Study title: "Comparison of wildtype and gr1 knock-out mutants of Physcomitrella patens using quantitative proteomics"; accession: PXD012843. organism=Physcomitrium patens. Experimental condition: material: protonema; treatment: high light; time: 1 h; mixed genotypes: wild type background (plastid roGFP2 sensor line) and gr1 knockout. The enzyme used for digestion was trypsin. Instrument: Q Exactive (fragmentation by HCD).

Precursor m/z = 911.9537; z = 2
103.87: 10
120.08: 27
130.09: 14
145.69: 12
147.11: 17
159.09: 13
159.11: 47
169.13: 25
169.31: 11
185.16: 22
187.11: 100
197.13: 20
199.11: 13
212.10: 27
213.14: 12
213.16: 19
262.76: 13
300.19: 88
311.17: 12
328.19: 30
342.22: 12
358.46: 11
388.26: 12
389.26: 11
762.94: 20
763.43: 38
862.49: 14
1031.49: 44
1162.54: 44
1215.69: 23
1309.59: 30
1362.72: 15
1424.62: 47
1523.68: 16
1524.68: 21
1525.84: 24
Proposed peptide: SVIVDFMDDDLNAGLAK 0.99
Elemental formula: C79H127N19O28S; Calculated monoisotopic mass: 1821.8819 Da; Precursor error: +6.0 ppm; Bond coverage: 8 of 16; Protein: Uncharacterized protein (LOC112290473, A9RZJ1); Organism: Physcomitrium patens
Peaks accounted for:
103.87: 10 <?>
120.08: 27 <imm. F>
130.09: 14 <y1-NH3>
145.69: 12 <?>
147.11: 17 <y1>
159.09: 13 <?>
159.11: 47 <a2>
169.13: 25 <?>
169.31: 11 <?>
185.16: 22 <int VI-CO>
187.11: 100 <b2>
197.13: 20 <?>
199.11: 13 <?>
212.10: 27 <?>
213.14: 12 <?>
213.16: 19 <int VI>
262.76: 13 <?>
300.19: 88 <b3>
311.17: 12 <?>
328.19: 30 <int IVD>
342.22: 12 <?>
358.46: 11 <?>
388.26: 12 <y4>
389.26: 11 <?>
762.94: 20 <?>
763.43: 38 <?>
862.49: 14 <?>
1031.49: 44 <y10>
1162.54: 44 <y11>
1215.69: 23 <?>
1309.59: 30 <y12>
1362.72: 15 <?>
1424.62: 47 <y13>
1523.68: 16 <y14>
1524.68: 21 <y14 iso1>
1525.84: 24 <?>